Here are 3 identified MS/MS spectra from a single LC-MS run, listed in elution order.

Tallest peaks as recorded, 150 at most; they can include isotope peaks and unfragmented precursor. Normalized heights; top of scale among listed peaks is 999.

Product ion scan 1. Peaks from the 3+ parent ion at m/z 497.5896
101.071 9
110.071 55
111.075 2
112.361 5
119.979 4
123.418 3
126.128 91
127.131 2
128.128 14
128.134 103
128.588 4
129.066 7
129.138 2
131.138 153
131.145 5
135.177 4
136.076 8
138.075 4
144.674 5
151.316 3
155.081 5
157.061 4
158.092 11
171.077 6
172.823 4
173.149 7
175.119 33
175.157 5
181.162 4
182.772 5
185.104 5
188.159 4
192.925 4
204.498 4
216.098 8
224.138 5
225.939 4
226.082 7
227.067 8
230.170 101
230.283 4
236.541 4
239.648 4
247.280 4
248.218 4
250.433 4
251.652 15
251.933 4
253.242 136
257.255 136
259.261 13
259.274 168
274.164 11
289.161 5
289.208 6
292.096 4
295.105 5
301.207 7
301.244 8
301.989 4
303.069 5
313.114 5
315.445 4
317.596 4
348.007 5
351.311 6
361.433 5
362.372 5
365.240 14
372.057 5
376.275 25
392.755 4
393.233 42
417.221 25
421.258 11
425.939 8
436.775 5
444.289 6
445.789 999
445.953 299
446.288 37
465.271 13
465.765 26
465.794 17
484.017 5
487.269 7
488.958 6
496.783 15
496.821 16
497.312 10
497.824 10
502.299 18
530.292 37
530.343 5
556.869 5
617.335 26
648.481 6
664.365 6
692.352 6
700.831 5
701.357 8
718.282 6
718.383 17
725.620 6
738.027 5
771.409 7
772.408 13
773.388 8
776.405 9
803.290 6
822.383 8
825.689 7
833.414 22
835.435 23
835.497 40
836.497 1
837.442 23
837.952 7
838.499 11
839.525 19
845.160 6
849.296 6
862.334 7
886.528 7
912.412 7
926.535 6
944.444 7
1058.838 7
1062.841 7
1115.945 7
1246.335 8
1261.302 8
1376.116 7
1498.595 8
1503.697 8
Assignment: (+229.16)-YHQDTSIQNR - fairly high, 90%
Calculated monoisotopic mass: 1489.7476 Da
Bonds covered: 8 of 9
From protein: VWFA domain-containing protein (MGAL_10B018317, A0A8B6DFP5)
Species: Mytilus galloprovincialis
Fragment ions: y1 +R (175.119), y2 +N (289.161), y3 +Q (417.221), y5 +SI (617.335), y6 +T (718.383), y7 +D (833.414), b1 +(+229.16)-Y (393.233), b2 +H (530.292), y1-NH3 (158.092), y6-NH3 (701.357), a1 (365.240), a2 (502.299), Q immonium (101.071), H immonium (110.071), Y immonium (136.076), whole tag (230.170), reporter (126.128), reporter (127.131), reporter (128.128), reporter (128.134), reporter (129.138), reporter (131.138), reporter (131.145), H immonium M+1 (111.075)

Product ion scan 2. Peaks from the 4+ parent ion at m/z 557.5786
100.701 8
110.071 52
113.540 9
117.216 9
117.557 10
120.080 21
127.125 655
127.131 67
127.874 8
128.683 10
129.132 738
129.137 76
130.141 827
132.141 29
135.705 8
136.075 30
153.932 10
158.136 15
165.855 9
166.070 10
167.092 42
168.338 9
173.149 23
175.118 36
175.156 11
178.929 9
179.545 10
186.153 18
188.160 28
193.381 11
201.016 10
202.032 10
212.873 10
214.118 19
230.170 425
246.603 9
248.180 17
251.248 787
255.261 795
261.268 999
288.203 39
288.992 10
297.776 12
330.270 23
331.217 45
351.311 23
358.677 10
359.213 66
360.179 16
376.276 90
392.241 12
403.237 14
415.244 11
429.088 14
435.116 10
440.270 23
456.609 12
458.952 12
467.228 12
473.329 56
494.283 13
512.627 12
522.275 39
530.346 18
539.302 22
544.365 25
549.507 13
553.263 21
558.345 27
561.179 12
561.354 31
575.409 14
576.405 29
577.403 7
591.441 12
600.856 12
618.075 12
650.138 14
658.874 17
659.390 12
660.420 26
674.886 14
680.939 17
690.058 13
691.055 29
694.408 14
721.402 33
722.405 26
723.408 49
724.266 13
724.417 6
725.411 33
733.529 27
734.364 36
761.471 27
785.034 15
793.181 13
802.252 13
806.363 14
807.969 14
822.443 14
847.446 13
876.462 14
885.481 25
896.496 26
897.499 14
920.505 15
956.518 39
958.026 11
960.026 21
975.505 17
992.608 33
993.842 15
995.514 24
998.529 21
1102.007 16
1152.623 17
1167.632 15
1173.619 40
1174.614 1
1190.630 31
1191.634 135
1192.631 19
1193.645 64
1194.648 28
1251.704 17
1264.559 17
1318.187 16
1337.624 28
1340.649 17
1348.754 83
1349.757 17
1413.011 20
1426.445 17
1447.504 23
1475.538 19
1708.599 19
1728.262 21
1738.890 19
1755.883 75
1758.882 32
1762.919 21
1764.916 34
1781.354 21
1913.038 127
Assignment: (+229.16)-EYK(+229.16)PVC(+57.02)GSDK(+229.16)K(+229.16) - fairly high, 90%
Calculated monoisotopic mass: 2226.2854 Da
Bonds covered: 8 of 10
From protein: Agrin (MGAL_10B025405, A0A8B6BVN2)
Species: Mytilus galloprovincialis
Fragment ions: y1 +K(+229.16) (376.276), y2 +K(+229.16) (733.529), y5 +GSD (992.608), y6 +C(+57.02) (1152.623), y7 +V (1251.704), y8 +P (1348.754), y8++ (674.886), b1 +(+229.16)-E (359.213), b2 +Y (522.275), b3++ +K(+229.16) (440.270), a1 (331.217), a2 (494.283), Y immonium (136.075), whole tag (230.170), reporter (127.125), reporter (127.131), reporter (129.132), reporter (129.137), reporter (130.141), y8 M+1 (1349.757)

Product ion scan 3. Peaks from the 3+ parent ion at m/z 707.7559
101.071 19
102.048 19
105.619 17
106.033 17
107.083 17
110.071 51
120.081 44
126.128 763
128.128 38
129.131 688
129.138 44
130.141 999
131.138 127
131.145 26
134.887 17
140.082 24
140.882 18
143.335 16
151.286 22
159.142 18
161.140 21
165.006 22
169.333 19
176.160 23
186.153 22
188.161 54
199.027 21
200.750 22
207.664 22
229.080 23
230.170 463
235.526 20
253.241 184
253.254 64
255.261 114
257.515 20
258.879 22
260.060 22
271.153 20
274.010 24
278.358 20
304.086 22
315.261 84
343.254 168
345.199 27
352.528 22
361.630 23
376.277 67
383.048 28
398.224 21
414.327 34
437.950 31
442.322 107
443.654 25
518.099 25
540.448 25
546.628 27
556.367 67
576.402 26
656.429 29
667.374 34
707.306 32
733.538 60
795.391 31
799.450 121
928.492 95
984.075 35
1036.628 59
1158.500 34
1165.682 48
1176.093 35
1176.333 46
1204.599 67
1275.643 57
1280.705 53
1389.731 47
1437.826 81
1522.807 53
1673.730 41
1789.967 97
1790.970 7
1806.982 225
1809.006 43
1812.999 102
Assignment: (+229.16)-LVNQDEFEALK(+229.16)K(+229.16) - high, 99%
Calculated monoisotopic mass: 2120.2450 Da
Bonds covered: 10 of 11
From protein: Thioredoxin (MGAL_10B075704, A0A8B6HLR6)
Species: Mytilus galloprovincialis
Fragment ions: y1 +K(+229.16) (376.277), y2 +K(+229.16) (733.538), y8 (1437.826), b1 +(+229.16)-L (343.254), b2 +V (442.322), b3 +N (556.367), b5 +QD (799.450), b6 +E (928.492), b8 +FE (1204.599), b9 +A (1275.643), a1 (315.261), a2 (414.327), Q immonium (101.071), F immonium (120.081), whole tag (230.170), reporter (126.128), reporter (128.128), reporter (129.131), reporter (129.138), reporter (130.141), reporter (131.138), reporter (131.145)

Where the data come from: Organism(s): Mytilus galloprovincialis. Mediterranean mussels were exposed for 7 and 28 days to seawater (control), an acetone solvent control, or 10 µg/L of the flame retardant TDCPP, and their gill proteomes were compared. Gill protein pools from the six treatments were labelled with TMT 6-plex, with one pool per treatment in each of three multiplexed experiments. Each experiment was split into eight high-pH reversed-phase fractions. Recorded for this sample: run type: fraction series; material: gills; mixed conditions: control, solvent control (acetone) and TDCPP 10 µg/L at 7 and 28 days; extract: high pH reversed-phase peptide fraction; fraction: fraction 5. Digestion: trypsin. Instrument for these spectra: LTQ Orbitrap Elite.